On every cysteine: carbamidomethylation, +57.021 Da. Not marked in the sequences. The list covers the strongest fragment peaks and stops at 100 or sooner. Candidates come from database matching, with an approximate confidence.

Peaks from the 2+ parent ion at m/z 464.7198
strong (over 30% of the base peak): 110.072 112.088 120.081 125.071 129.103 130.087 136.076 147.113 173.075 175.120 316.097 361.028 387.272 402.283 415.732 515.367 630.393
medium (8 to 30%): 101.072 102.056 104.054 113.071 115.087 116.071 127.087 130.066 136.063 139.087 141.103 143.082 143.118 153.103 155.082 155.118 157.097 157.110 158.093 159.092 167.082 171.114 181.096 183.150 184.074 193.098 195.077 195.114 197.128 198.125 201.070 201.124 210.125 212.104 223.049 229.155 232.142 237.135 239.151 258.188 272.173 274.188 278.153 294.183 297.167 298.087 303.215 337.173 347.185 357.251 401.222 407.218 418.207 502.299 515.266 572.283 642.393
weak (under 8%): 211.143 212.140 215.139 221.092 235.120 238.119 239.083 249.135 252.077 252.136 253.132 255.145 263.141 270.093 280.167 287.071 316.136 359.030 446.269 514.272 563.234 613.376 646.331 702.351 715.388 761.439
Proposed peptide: S(ph)MDLVRK, very strong, 99%
Modifications: phosphorylation on S1
Intensity explained: 29%
Protein match: Morphogenesis protein (NCU07481, Q7SG59)
Protein positions: 760-766
Protein's organism: Neurospora crassa
Order not shown by the fragments: none
Annotated peaks:
ion	m/z
Imm-M	104.05
Imm-R-NH3	112.09
y1-H2O	129.10
y1-NH3	130.09
y1	147.11
b2-H3PO4	201.07
y4++	258.19
y2	303.22
b3-H3PO4	316.10
y3	402.28
prec-H3PO4++	415.73
y4	515.37
y5-NH3	613.38
y5	630.39
y6	761.44

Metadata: The sample was sourced from Neurospora crassa. The enzyme used for digestion was trypsin. Instrument of acquisition: Q Exactive.